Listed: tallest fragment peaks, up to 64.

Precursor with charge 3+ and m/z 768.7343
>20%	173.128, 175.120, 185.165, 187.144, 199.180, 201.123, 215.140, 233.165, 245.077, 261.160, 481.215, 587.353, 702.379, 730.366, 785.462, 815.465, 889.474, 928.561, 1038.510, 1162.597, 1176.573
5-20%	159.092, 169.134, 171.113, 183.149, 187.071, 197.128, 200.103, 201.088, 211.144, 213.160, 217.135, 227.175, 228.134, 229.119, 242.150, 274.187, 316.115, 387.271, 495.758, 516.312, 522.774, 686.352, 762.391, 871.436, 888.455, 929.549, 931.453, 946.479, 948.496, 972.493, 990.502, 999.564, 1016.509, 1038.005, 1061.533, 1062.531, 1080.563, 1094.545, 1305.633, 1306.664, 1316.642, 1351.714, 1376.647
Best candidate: YPLISDSLTADEAILDAELVR, probability 99%
Modifications: none
Elemental formula: C102H166N24O36
Precursor mass error: -3.7 ppm
Explained intensity: 38%
Bond coverage: 13 of 20
Neutral mass: 2303.181 Da
Residues whose order the peaks leave open: Y1-L8
Fragment matches: y1+ 175.120, y2+ 274.187, ADE internal 316.115, y3+ 387.271, y4+ 516.312, y5+ 587.353, y6+ 702.379, y7+ 815.465, b8+ 889.474, y8+ 928.561, b9-H2O+ 972.493, b9+ 990.502, y9+ 999.564, b10+ 1061.533, b10+ isotope 1062.531, b11+ 1176.573, b12+ 1305.633, b13+ 1376.647

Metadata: Protease for the digest: trypsin.